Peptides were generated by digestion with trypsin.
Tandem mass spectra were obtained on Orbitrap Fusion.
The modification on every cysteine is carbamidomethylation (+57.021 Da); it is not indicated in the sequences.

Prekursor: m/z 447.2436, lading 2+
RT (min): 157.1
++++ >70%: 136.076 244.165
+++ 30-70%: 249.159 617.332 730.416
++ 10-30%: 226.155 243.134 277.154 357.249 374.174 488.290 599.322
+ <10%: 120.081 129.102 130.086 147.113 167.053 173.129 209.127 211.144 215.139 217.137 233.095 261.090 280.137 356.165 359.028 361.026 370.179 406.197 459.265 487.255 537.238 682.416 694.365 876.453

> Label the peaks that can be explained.
ion	m/z
y1	147.113
y2	244.165
y3	357.249
y4	488.290
y5	617.332
y6	730.416
b2	277.154
b3	406.197
b4	537.238
y1-18	129.102
y1-17	130.086
y2-18	226.155
y5-18	599.322
a2	249.159
int(LP)	211.144
int(LE-28)	215.139
int(EM-28)	233.095
int(LE)	243.134
int(EM)	261.090
int(LEM-18)	356.165
int(LEM)	374.174
int(LEML)	487.255
immonium Y	136.076

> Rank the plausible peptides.
YLEMLPK
Confidence in the match: high, 99%